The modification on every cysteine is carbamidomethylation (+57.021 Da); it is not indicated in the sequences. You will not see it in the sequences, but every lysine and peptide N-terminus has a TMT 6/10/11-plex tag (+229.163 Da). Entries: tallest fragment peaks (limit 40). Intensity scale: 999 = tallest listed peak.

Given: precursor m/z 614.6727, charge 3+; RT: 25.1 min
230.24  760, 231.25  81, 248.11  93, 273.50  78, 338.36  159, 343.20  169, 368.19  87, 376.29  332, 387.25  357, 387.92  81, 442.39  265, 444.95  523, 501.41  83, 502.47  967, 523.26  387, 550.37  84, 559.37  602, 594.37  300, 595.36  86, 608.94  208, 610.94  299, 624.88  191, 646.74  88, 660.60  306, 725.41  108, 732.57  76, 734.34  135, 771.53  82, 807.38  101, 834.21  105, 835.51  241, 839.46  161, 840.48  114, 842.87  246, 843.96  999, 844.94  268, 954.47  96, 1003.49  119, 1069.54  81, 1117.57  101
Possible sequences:
  AKDDDNMAFK 99%
Elemental formula: C72[13C]12H135N16[15N]3O24S
Monoisotopic mass: 1840.9962 Da
Backbone bonds with an ion: 8 of 9
Taxon: Mus musculus
Fragment ions: 376.29 -> y1; 387.25 -> b3 2+; 444.95 -> b4 2+; 502.47 -> b5 2+; 523.26 -> y2; 550.37 -> b6-H2O 2+; 559.37 -> b6 2+; 594.37 -> y3; 595.36 -> y3 iso1; 608.94 -> prec-H2O 3+; 624.88 -> b7 2+; 660.60 -> b8 2+; 725.41 -> y4; 734.34 -> b9 2+; 771.53 -> y9 2+; 839.46 -> y5; 954.47 -> y6; 1003.49 -> b5; 1069.54 -> y7; 1117.57 -> b6

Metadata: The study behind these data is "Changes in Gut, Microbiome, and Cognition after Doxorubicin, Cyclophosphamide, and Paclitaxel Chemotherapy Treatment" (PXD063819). Derived from Mus musculus. enzyme=trypsin. Data acquired on Orbitrap Eclipse. Fragment m/z values are accurate only to about 0.5.